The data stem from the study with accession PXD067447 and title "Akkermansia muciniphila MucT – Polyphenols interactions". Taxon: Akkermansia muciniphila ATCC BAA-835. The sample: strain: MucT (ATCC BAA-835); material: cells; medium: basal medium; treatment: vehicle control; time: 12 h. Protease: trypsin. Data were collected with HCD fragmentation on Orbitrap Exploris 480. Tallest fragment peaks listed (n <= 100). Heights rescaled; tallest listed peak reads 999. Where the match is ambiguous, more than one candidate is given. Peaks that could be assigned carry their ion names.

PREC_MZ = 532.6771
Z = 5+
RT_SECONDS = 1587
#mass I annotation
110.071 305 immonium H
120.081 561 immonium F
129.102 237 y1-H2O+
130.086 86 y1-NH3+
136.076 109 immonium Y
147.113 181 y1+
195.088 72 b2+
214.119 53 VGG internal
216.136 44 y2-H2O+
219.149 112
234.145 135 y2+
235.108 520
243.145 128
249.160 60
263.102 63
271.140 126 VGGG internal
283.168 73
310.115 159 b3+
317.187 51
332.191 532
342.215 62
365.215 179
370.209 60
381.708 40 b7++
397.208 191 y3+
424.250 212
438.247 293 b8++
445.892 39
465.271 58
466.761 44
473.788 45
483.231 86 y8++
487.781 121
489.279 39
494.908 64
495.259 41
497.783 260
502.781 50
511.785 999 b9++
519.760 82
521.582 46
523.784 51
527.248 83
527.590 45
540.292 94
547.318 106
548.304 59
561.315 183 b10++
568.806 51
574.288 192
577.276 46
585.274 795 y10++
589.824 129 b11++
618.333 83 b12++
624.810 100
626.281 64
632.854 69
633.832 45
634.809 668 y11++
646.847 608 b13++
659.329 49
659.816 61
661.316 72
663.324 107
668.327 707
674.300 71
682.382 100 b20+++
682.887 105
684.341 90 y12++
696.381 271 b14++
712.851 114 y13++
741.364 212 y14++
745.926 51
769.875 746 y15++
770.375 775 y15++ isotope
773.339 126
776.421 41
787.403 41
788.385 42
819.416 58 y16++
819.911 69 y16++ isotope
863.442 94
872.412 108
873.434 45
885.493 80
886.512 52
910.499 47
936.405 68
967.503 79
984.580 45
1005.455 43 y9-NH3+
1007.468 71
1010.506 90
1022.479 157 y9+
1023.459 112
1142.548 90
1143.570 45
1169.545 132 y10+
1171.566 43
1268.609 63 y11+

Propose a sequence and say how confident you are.
HGDKRAPIFVGGGVVFGPRPCDYSK - almost certain